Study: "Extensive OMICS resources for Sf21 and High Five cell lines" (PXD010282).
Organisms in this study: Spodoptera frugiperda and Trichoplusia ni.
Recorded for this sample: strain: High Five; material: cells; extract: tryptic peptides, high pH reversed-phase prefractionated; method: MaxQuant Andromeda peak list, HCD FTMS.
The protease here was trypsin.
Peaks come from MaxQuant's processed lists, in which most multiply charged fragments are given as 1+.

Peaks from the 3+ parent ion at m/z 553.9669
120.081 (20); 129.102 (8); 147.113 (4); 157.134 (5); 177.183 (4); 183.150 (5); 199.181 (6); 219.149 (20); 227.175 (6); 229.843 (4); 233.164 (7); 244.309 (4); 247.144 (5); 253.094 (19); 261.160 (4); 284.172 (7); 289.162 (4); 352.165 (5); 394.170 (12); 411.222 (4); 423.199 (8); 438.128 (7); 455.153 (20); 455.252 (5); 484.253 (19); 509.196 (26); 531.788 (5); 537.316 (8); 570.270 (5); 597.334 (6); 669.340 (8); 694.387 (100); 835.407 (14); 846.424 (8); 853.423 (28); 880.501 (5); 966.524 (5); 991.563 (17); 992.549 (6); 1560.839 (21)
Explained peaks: 147.113 y(1)+, 284.172 y(2)+, 484.253 y(4)+, 597.334 y(5)+, 694.387 y(6)+, 991.563 y(9)+, 1560.839 y(14)+, 247.144 b(2)+, 669.340 b(6)+, 853.423 b(8)+, 129.102 y(1)-H2O+, 835.407 b(8)-H2O+, 219.149 a(2)+, 253.094 HD internal, 352.165 VHD internal, 411.222 PLAE internal, 423.199 AVHD internal, 120.081 immonium F
Best match: VFAVHDPSLPLAEHK (high, 99%)
Calculated monoisotopic mass: 1658.8780 Da
Explained intensity: 66%
Cleavages seen: 9 of 14
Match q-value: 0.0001
Measured neutral mass: 1658.879 Da
Order taken from the database: A3-D6, P7-S8, A12-E13